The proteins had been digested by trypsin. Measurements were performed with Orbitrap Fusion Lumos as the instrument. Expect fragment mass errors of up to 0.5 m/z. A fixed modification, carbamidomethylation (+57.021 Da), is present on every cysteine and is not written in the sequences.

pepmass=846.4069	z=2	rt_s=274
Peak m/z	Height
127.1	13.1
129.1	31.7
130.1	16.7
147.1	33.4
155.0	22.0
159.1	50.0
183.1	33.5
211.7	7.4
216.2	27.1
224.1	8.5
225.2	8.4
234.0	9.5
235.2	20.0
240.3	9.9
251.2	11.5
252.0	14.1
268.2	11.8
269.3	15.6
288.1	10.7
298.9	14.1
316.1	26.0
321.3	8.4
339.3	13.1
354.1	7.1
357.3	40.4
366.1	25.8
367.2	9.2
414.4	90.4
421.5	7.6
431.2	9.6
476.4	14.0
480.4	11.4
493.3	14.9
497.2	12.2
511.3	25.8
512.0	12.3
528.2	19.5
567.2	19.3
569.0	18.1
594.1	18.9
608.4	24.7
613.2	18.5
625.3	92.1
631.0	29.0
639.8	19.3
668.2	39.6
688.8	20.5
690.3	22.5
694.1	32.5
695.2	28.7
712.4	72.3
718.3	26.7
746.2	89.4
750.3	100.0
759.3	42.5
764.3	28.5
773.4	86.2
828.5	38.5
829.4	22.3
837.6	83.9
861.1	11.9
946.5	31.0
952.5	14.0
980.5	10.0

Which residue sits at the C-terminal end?
That is lysine (K).

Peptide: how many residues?
14 residues long.

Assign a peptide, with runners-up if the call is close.
WECNRPHSPNGPLK
Reliability: 99%

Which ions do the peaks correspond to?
{"129.1": "y1-H2O", "147.1": "y1", "288.1": "a2", "316.1": "b2", "339.3": "y3-H2O", "357.3": "y3", "414.4": "y4", "511.3": "y5-NH3", "528.2": "y5", "625.3": "y6", "668.2": "b11(2+)", "688.8": "y12(2+)", "712.4": "y7", "718.3": "a5", "746.2": "b5", "773.4": "b13(2+)", "837.6": "precursor-H2O(2+)", "946.5": "y9", "980.5": "b7"}

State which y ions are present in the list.
y1, y3, y4, y5, y6, y7, y9 and y12.

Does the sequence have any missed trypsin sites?
Zero.